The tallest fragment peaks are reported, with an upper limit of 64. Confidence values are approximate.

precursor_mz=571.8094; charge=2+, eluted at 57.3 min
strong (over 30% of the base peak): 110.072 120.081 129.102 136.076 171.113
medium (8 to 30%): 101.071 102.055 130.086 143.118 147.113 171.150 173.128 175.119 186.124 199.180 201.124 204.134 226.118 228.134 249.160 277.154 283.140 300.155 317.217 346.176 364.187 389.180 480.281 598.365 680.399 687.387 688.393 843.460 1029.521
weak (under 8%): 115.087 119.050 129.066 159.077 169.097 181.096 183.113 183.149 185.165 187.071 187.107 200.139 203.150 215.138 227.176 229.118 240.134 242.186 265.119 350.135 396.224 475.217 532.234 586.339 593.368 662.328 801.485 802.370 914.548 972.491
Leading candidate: IGEYSLYIGK
ID confidence: 99%
Calculated monoisotopic mass: 1141.6019 Da | Matched intensity: 52% | Backbone bonds with an ion: 9 of 9 | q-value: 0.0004 | Neutral mass: 1141.604 Da
Ions assigned: y1-18 (129.102); imm(Y) (136.076); b2 (171.113); y2 (204.134); y9 (1029.521); y3 (317.217); y1 (147.113); y4 (480.281); imm(E) (102.055); y6 (680.399); internal-YSL (364.187); y7 (843.460); a2 (143.118); b3 (300.155); y2-18 (186.124); y1-17 (130.086); internal-YSL-18 (346.176); b5-18 (532.234); y2-17 (187.107); y5 (593.368); internal-GEY (350.135)

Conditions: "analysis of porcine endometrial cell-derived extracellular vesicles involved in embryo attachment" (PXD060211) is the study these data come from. The biological source of the sample is Sus scrofa domesticus. EVs isolated from serum-free conditioned medium of primary endometrial cells; proteins separated by 12.5% SDS-PAGE, in-gel trypsin digestion; nano-RP C18 LC (100 min gradient) on Q Exactive Plus, DDA; emPAI quantification. The sample: strain: primary endometrial cells; material: extracellular vesicles from cell culture medium; medium: DMEM without fetal bovine serum. Protein cleavage by trypsin.